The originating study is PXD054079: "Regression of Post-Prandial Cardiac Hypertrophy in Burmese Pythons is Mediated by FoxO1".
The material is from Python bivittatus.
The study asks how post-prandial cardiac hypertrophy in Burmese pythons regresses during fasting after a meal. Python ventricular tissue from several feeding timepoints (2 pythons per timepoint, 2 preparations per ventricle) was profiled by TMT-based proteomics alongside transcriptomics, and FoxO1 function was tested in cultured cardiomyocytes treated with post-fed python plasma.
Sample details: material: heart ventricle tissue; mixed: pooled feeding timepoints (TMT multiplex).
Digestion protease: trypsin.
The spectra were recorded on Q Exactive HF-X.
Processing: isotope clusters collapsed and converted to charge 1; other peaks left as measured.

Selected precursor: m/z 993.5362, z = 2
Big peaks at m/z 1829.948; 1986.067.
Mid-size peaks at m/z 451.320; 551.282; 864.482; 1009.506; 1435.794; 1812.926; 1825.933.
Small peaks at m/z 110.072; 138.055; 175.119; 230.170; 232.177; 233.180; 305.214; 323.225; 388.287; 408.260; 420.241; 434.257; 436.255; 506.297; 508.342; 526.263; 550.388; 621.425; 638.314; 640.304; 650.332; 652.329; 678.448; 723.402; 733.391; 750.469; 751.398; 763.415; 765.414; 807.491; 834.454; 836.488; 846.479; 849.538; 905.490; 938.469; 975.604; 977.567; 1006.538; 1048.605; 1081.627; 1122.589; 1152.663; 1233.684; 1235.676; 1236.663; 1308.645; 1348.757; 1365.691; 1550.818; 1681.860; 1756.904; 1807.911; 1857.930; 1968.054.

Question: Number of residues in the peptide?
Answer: The peptide has 15 residues.

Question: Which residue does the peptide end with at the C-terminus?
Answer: It is arginine (R).

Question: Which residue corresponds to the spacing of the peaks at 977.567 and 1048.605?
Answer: The two peaks differ by 71.038; this matches alanine (A), residue mass 71.037.

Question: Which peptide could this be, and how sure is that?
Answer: (tmtpro)-MDSLLIAGQINTYSR (prob. 99%)

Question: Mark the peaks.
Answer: [(175.12, "y1"), (526.26, "y4"), (640.30, "y5"), (938.47, "y8"), (1009.51, "y9"), (1122.59, "y10"), (1235.68, "y11"), (1348.76, "y12"), (1435.79, "y13"), (1550.82, "y14"), (436.26, "b1"), (551.28, "b2"), (638.31, "b3"), (751.40, "b4"), (864.48, "b5"), (977.57, "b6"), (1048.61, "b7"), (1233.68, "b9"), (733.39, "b4-H2O"), (846.48, "b5-H2O"), (408.26, "a1"), (723.40, "a4"), (836.49, "a5"), (1986.07, "precursor"), (305.21, "whole tag")]

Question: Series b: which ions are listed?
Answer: b1, b2, b3, b4, b5, b6, b7 and b9.

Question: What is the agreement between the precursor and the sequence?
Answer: +0.1 ppm, based on a calculated m/z of 993.5361.

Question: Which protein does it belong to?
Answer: Eukaryotic translation initiation factor 3 subunit H (EIF3H, A0A9F2KU18), residues 309 to 323.